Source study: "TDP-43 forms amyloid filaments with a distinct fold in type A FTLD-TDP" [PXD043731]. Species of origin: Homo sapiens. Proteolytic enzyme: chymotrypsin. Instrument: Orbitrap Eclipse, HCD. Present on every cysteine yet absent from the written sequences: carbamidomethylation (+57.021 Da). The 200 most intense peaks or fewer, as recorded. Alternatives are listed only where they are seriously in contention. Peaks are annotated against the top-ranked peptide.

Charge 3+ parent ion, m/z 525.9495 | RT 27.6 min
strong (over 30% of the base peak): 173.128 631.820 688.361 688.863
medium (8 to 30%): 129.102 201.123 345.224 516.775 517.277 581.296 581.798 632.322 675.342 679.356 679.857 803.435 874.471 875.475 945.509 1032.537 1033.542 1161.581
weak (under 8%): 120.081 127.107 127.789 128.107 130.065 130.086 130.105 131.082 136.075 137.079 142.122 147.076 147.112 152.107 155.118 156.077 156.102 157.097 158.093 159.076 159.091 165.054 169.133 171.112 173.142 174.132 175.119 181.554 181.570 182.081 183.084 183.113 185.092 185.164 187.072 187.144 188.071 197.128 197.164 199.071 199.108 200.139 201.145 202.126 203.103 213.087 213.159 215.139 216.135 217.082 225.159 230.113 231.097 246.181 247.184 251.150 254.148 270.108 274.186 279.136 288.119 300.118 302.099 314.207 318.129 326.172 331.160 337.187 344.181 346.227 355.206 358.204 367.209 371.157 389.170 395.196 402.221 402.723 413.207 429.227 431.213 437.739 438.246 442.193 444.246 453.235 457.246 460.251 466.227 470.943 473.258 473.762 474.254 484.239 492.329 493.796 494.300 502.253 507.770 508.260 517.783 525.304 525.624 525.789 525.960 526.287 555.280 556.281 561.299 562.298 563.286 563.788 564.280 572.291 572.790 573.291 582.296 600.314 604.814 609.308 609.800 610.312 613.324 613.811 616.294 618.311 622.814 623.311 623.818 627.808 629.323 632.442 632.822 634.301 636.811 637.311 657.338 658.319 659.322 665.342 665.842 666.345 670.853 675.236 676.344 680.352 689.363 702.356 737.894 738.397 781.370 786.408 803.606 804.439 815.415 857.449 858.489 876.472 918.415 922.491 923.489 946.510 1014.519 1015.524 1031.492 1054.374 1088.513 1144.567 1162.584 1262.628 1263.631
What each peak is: y1 +R = 175.119; y2 +V = 274.186; y3 +A = 345.224; y4 +D = 460.251; y5 +T = 561.299; y6 +N = 675.342; y7 +K = 803.435; y7²⁺ = 402.221; y8 +A = 874.471; y8²⁺ = 437.739; y9 +A = 945.509; y9²⁺ = 473.258; y10 +S = 1032.537; y10²⁺ = 516.775; y11 +E = 1161.581; y11²⁺ = 581.296; y12 +T = 1262.628; y12²⁺ = 631.820; y13²⁺ +L = 688.361; y14²⁺ +V = 737.894; b2 +TV = 201.123; b3 +L = 314.207; y1-NH3 = 158.093; y6-NH3 = 658.319; y7-NH3 = 786.408; y8-NH3 = 857.449; y8-NH3²⁺ = 429.227; y10-H2O²⁺ = 507.770; y10-NH3²⁺ = 508.260; y11-NH3 = 1144.567; y11-H2O²⁺ = 572.291; y12-H2O²⁺ = 622.814; y13-H2O²⁺ = 679.356; b2-H2O = 183.113; b6-H2O = 613.324; a2 = 173.128; int(SA-CO) = 131.082; int(SA) = 159.076; int(AV) = 171.112; int(VL-CO) = 185.164; int(DA) = 187.072; int(LT-CO) = 187.144; int(LT-H2O) = 197.128; int(ES-H2O) = 199.071; int(AK) = 200.139; int(TE-CO) = 203.103; int(TE-H2O) = 213.087; int(VL) = 213.159; int(LT) = 215.139; int(ES) = 217.082; int(SAA) = 230.113; int(TE) = 231.097; int(ESA-H2O) = 270.108; int(ESA) = 288.119; int(TES-H2O) = 300.118; int(TES) = 318.129; int(LTE-H2O) = 326.172; int(LTE) = 344.181; int(LTES) = 431.213; a2 M+1 = 174.132; b2 M+1 = 202.126; y3 M+1 = 346.227; y7²⁺ M+1 = 402.723; y9²⁺ M+1 = 473.762; y10²⁺ M+1 = 517.277; y10²⁺ M+2 = 517.783; y5 M+1 = 562.298; y11-H2O²⁺ M+1 = 572.790; y11-H2O²⁺ M+2 = 573.291; y11²⁺ M+1 = 581.798; y11²⁺ M+2 = 582.296; y12-H2O²⁺ M+1 = 623.311; y12-H2O²⁺ M+2 = 623.818; y12²⁺ M+1 = 632.322; y12²⁺ M+2 = 632.822; y6-NH3 M+1 = 659.322; y6 M+1 = 676.344; y13-H2O²⁺ M+1 = 679.857; y13-H2O²⁺ M+2 = 680.352; y13²⁺ M+1 = 688.863; y13²⁺ M+2 = 689.363; y14²⁺ M+1 = 738.397; y7 M+1 = 804.439; y8 M+1 = 875.475; y8 M+2 = 876.472; y9 M+1 = 946.510; y10 M+1 = 1033.542; y11 M+1 = 1162.584; y12 M+1 = 1263.631
Peptide matches:
- TVLTESAAKNTDAVR 0.99
Mods: none
Calculated mass: 1574.8264 Da
Precursor error: +0.2 ppm
Bond coverage: 14 of 14
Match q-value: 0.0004
Peptide ends: one end was not made by the enzyme